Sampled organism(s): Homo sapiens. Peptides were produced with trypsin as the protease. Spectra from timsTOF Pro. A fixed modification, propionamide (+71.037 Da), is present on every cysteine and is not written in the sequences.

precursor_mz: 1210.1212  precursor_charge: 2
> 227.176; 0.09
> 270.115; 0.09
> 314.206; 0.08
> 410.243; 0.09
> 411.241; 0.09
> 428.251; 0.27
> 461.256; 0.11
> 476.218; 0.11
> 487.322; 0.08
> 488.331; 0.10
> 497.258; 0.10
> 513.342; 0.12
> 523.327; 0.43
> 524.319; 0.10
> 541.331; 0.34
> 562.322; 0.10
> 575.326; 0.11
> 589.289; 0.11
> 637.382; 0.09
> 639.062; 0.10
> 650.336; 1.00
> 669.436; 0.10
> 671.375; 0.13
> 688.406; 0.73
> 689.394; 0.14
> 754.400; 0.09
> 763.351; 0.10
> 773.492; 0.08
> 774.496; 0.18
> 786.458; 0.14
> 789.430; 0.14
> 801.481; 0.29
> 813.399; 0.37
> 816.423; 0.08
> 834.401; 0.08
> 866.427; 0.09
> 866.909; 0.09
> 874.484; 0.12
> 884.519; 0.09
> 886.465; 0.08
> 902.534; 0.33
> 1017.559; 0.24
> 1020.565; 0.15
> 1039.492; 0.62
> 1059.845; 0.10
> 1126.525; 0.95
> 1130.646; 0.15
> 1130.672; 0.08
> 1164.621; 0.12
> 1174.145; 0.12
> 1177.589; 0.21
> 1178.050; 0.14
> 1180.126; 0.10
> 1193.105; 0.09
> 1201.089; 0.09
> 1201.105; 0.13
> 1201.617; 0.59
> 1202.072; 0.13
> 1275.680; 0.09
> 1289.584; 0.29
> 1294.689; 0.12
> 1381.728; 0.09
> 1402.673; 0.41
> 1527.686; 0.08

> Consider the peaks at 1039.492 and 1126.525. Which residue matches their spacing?
Difference 87.033, in line with serine (S) (residue mass 87.032).

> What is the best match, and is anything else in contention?
- LINSLFLTDLYSPEYPGPSHR, near certain

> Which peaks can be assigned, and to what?
- 227.176: b2
- 410.243: b4-H2O
- 428.251: b4
- 513.342: a5
- 523.327: b5-H2O
- 541.331: b5
- 650.336: y6
- 671.375: b6-NH3
- 688.406: b6
- 773.492: a7
- 801.481: b7
- 813.399: y7
- 866.427: y15^2
- 884.519: b8-H2O
- 902.534: b8
- 1017.559: b9
- 1039.492: y9
- 1126.525: y10
- 1130.646: b10
- 1201.105: precursor-H2O^2
- 1289.584: y11
- 1402.673: y12

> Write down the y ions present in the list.
y6, y7, y9, y10, y11, y12 and y15.

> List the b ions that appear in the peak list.
b2, b4, b5, b6, b7, b8, b9 and b10.

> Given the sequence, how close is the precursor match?
Error +2.4 ppm vs. calculated m/z 1210.1183.

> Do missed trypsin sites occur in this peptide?
There are none.